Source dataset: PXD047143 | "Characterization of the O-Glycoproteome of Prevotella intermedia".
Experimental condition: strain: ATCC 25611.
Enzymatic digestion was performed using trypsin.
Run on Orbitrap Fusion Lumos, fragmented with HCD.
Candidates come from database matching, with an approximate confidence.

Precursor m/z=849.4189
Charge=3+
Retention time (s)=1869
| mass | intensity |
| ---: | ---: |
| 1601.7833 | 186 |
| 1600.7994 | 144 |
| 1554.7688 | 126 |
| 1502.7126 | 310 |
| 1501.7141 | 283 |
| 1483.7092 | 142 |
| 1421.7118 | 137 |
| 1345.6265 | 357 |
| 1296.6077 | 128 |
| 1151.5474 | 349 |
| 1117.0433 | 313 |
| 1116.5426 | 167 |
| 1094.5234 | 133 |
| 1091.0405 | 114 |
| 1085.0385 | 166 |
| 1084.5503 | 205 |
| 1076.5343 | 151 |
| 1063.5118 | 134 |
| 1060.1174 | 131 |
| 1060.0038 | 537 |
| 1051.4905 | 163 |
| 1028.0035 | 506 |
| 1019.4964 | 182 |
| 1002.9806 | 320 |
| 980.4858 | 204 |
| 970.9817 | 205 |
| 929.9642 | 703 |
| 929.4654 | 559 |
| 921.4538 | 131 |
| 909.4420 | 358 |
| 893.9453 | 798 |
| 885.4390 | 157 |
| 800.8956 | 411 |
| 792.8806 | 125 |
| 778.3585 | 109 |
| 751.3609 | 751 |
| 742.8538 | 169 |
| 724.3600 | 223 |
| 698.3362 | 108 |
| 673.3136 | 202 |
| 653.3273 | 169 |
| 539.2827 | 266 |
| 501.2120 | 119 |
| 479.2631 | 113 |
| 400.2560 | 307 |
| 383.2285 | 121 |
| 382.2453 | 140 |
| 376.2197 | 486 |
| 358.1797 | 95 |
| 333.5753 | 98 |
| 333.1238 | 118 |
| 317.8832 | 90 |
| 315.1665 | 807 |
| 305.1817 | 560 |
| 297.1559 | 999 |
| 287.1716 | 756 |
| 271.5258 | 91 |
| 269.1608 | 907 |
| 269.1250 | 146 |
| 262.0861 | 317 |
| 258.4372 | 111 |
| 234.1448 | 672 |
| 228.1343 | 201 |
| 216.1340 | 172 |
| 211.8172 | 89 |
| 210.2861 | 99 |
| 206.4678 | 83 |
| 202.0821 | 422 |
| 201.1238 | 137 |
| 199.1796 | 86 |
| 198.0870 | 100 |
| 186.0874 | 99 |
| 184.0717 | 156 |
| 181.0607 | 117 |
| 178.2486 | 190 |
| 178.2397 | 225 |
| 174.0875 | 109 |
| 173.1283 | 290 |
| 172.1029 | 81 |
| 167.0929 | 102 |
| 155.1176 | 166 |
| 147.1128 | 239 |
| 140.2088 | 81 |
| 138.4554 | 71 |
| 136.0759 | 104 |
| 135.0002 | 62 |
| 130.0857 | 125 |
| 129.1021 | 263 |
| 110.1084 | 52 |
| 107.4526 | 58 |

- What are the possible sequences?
  #1 GGSIINM(ox)ASVVGVH(cam)GNAGQANYAASK, 0.90

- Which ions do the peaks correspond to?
  129.1021 is y1-H2O, 130.0857 is y1-NH3, 136.0759 is immonium Y, 147.1128 is y1, 173.1283 is internal SI-CO, 174.0875 is a3, 184.0717 is b3-H2O, 186.0874 is internal NA, 201.1238 is internal SI, 202.0821 is b3, 216.1340 is y2-H2O, 228.1343 is internal IN, 234.1448 is y2, 262.0861 is internal NM(ox), 287.1716 is y3-H2O, 297.1559 is b4-H2O, 305.1817 is y3, 315.1665 is b4, 333.1238 is internal NM(ox)A, 376.2197 is y4, 539.2827 is y5, 653.3273 is y6, 673.3136 is y13^2+, 724.3600 is y7, 742.8538 is y15-NH3^2+, 751.3609 is y15^2+, 800.8956 is y16^2+, 885.4390 is y18-NH3^2+, 893.9453 is y18^2+, 909.4420 is y9, 929.4654 is y19^2+, 929.9642 is y19^2+ iso1, 970.9817 is y20-CH4SO^2+, 980.4858 is y10, 1002.9806 is y20^2+, 1028.0035 is y21-CH4SO^2+, 1051.4905 is y21-NH3^2+, 1060.0038 is y21^2+, 1084.5503 is b12-H2O, 1094.5234 is y11, 1116.5426 is y22^2+, 1117.0433 is y22^2+ iso1, 1151.5474 is y12, 1345.6265 is y13, 1483.7092 is y15-H2O, 1501.7141 is y15, 1502.7126 is y15 iso1

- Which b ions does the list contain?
  b3 and b4.

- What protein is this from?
  3-oxoacyl-[acyl-carrier-protein] reductase (fabG, A0A0H5BA35), residues 135 to 160.

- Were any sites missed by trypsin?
  Zero.